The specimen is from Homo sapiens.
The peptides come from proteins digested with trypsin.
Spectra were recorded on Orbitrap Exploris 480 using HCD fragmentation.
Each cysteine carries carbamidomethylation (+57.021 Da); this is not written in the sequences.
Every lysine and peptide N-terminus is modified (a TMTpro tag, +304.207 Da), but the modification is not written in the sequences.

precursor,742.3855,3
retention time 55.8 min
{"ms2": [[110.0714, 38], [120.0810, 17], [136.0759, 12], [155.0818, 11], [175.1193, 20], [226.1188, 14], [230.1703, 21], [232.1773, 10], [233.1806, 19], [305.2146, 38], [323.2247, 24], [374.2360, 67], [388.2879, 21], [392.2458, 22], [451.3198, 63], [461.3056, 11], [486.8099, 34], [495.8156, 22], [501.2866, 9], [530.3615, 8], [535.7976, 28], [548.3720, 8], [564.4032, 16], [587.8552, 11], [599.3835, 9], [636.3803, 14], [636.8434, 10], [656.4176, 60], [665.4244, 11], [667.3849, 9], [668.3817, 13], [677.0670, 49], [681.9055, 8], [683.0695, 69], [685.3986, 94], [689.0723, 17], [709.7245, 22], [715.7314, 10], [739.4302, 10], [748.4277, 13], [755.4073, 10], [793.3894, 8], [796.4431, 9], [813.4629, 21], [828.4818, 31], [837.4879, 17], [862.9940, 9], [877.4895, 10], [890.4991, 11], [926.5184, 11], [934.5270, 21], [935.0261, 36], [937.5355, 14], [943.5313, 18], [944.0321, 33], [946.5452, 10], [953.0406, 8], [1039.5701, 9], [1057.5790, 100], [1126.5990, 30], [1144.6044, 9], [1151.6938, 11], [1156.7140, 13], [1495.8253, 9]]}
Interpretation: S(+79.97)PKS(+79.97)PFQPGVLGSR
Probability: 90%
Calculated mass: 2224.1304 Da
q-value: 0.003
Protein: Uncharacterized protein KIAA1671 (KIAA1671, Q9BY89)
Location: 1757-1770
Taxon: Homo sapiens
Precursor neutral mass: 2224.135 Da
Ion assignments: [(175.1193, "y1"), (685.3986, "y7"), (813.4629, "y8"), (1057.5790, "y10"), (501.2866, "b3 2+"), (667.3849, "y7-H2O"), (1039.5701, "y10-H2O"), (1126.5990, "y11-H3PO4"), (828.4818, "y13-H3PO4 2+"), (535.7976, "b4-H3PO4 2+"), (709.7245, "prec-H3PO4 3+"), (120.0810, "imm F"), (305.2146, "cleaved tag")]